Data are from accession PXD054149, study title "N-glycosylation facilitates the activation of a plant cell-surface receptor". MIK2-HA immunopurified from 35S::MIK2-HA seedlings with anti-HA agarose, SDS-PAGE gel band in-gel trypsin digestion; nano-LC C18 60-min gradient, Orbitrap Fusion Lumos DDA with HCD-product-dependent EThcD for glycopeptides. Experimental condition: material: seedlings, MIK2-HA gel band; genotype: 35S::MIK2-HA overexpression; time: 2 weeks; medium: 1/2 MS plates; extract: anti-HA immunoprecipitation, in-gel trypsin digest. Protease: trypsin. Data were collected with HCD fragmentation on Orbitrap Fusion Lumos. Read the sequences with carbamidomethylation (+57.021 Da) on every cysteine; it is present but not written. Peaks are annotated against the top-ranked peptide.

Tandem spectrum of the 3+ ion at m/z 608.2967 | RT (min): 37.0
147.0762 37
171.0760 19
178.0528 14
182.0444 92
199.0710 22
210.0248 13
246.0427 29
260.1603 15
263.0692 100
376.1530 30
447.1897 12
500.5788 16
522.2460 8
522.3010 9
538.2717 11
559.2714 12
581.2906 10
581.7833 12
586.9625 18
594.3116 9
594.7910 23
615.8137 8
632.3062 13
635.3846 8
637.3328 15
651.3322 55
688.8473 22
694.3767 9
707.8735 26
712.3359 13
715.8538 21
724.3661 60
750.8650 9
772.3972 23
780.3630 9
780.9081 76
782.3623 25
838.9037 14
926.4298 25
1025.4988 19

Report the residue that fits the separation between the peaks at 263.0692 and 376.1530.
The observed gap, 113.0838, agrees with the residue mass of leucine or isoleucine (L/I), 113.0841.

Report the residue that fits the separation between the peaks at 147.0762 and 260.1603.
A difference of 113.0841 is observed; it matches leucine or isoleucine (L/I), residue mass 113.0841.

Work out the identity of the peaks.
147.0762 = y1 +Q, 260.1603 = y2 +L, 712.3359 = y6, 926.4298 = y8 +DV, 1025.4988 = y9 +V, 581.7833 = y10^2+ +H, 632.3062 = y11^2+ +T, 688.8473 = y12^2+ +L, 724.3661 = y13^2+ +A, 780.9081 = y14^2+ +L, 263.0692 = b2 +DM[+15.9949], 376.1530 = b3 +L, 447.1897 = b4 +A, 782.3623 = b14^2+, 838.9037 = b15^2+ +L, 715.8538 = y13-NH3^2+, 772.3972 = y14-NH3^2+, 199.0710 = b2-CH4SO, 780.3630 = b7-H2O, 586.9625 = precursor-CH4SO^3+

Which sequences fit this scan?
1) DM[+15.9949]LALTHVDVSHNNLQ (prob. 99%)

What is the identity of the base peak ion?
The peak at m/z 263.0692 is assigned to b2, which represents the first 2 residues (DM), charge 1+.